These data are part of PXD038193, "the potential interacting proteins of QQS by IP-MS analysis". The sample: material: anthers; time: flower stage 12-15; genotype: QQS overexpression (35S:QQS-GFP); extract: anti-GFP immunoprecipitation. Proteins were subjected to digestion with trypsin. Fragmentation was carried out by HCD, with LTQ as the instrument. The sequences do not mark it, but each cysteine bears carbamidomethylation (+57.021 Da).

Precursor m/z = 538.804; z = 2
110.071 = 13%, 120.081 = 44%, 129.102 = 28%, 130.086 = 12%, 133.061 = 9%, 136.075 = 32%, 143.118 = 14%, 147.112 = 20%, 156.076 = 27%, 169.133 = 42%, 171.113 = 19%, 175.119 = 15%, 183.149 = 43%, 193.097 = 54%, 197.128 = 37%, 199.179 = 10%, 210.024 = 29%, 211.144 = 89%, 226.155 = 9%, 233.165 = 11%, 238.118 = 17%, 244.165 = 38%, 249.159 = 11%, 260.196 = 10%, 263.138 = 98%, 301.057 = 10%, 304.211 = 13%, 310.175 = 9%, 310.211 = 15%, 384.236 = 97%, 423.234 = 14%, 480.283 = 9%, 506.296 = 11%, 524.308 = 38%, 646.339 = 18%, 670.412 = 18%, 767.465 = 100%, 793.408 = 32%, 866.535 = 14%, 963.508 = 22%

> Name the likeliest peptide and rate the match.
LGLFEQELK
Chance of being right: 0.99

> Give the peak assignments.
  120.081 immonium F
  129.102 y1-H2O
  130.086 y1-NH3
  143.118 a2
  147.112 y1
  171.113 b2
  260.196 y2
  646.339 y5
  793.408 y6
  963.508 y8

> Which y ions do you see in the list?
y1, y2, y5, y6 and y8.

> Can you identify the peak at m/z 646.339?
Ion: y5. m/z: 646.339. Corresponds to the last 5 residues (EQELK), charge 1+.

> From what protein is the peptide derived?
Activator of Hsp90 ATPase AHSA1-like N-terminal domain-containing protein (At5g58110, A0A178UFG4), residues 186 to 194; the same sequence is also encoded elsewhere (other genes: 1).

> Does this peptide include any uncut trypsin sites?
No missed cleavages.